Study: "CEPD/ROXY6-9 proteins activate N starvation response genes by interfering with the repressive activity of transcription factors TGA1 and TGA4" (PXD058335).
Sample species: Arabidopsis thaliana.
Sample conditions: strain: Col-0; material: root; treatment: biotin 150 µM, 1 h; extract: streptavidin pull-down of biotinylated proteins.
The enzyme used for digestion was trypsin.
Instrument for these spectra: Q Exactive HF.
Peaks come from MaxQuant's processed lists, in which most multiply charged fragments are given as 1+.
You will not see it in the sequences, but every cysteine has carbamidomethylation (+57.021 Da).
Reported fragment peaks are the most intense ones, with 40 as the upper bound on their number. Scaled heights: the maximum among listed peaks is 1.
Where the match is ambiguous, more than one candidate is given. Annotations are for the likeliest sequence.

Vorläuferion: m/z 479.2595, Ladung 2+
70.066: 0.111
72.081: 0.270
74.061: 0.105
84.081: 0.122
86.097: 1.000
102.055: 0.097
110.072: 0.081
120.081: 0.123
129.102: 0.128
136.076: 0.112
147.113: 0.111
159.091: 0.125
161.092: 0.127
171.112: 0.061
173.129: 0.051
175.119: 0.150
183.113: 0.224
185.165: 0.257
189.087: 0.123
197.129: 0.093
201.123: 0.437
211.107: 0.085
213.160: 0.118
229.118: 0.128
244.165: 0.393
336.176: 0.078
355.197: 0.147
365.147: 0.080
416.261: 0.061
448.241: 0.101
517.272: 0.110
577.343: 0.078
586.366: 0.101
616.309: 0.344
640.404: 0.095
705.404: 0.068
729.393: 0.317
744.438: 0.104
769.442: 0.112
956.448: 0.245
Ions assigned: 86.10: immonium L/I | 201.12: a2 | 244.17: y2 | 616.31: y5 | 729.39: y6 | 72.08: immonium V | 185.17: int. VL-CO | 355.20: y3-H2O | 129.10: y1-H2O | 229.12: b2 | 159.09: immonium W | 84.08: immonium K-NH3 | 213.16: int. VL | 70.07: immonium P | 147.11: y1 | 102.06: a1 | 211.11: b2-H2O | 171.11: int. LG
Candidate: EVLGWEPK
Certainty: confident
Also possible: nothing close
PTMs: none | Chemical formula: C45H68N10O13 | Mass error: +8.0 ppm | Cleavages seen: 4 of 7 | Measured neutral mass: 956.504 Da | Stretches of unproven order: E1-V2, G4-E6